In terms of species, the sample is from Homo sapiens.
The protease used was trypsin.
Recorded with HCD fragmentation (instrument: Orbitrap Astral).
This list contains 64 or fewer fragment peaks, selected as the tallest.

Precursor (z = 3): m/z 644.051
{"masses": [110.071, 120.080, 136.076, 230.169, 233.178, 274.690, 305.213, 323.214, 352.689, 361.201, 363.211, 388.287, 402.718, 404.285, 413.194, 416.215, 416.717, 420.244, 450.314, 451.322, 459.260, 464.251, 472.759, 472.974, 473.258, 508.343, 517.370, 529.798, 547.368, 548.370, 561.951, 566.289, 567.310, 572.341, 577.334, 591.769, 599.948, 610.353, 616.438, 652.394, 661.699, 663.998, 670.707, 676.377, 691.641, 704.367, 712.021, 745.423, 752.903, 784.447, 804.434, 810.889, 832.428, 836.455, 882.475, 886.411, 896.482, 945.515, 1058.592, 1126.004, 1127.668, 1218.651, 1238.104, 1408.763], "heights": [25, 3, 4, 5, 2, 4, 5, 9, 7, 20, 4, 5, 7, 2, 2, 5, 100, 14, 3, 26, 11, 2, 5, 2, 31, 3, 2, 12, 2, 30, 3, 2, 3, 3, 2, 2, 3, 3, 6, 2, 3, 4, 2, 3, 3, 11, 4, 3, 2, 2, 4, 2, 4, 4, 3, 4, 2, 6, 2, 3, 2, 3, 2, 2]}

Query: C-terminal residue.
Residue: lysine (K).

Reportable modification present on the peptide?
Yes, this peptide has a TMTpro tag on the N-terminus and a TMTpro tag on K11.

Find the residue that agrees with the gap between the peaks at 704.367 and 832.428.
For a gap of 128.061, the match is glutamine (Q), with residue mass 128.059.

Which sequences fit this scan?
{"[TMTpro]-DFHQLLLNPPK[TMTpro]": "confident, 99%"}

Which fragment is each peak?
110.071,imm(H)
120.080,imm(F)
274.690,y2^2
305.213,intact tag
323.214,y3^2
352.689,b3^2
413.194,internal-FHQ
416.717,b4^2
420.244,b1
451.322,y1
464.251,b5-H2O^2
473.258,b5^2
529.798,b6^2
548.370,y2
567.310,b2
577.334,b7-H2O^2
676.377,a3
704.367,b3
804.434,a4
832.428,b4
945.515,b5
1058.592,b6

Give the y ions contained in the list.
y1, y2 and y3.

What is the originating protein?
Serine/threonine-protein phosphatase 6 regulatory subunit 2 (PPP6R2, O75170), residues 314 to 324.